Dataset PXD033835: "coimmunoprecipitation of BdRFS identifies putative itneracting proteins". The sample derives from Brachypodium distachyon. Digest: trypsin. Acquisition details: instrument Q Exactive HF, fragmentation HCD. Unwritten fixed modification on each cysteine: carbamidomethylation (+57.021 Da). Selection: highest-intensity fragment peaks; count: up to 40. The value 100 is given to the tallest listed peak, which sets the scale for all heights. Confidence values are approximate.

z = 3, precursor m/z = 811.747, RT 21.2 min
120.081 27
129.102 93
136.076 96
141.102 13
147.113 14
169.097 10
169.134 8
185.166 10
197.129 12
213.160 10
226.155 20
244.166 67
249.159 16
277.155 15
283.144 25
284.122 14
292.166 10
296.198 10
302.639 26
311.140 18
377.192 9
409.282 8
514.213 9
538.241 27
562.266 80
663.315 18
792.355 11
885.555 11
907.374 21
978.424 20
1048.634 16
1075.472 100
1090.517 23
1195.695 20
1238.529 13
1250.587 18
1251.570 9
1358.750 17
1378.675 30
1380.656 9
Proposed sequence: YKGKPVVLYFYPADETPGCTK
Confidence: near certain, 99%
Other candidates: -
Modified residues: only the fixed ones; Molecular formula: C114H169N25O32S; Calculated mass: 2432.2086 Da; Matched intensity: 79%; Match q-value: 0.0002; Protein: thioredoxin-dependent peroxiredoxin (LOC100838766, A0A0Q3H912); Location: 95-115; Species: Brachypodium distachyon; Order not fixed by the main ion series: Y1-K2, G3-L8, Y9-F10, P17-T20
Peak annotations:
120.081 27 imm F
129.102 93 y1-H2O
136.076 96 imm Y
141.102 13 PA-CO internal
147.113 14 y1
169.097 10 PA internal
169.134 8 PV-CO internal
185.166 10 VL-CO internal
197.129 12 PV internal
213.160 10 VL internal
226.155 20 KP internal
244.166 67 ?
249.159 16 LY-CO internal
277.155 15 LY internal
283.144 25 YF-CO internal
284.122 14 PAD internal
292.166 10 b2
296.198 10 PVV internal
302.639 26 ?
311.140 18 YF internal
377.192 9 ?
409.282 8 PVVL internal
514.213 9 PADET internal
538.241 27 y10++
562.266 80 y5
663.315 18 y6
792.355 11 y7
885.555 11 b8
907.374 21 y8
978.424 20 y9
1048.634 16 ?
1075.472 100 y10
1090.517 23 ?
1195.695 20 b10
1238.529 13 y11
1250.587 18 ?
1251.570 9 ?
1358.750 17 b11
1378.675 30 ?
1380.656 9 ?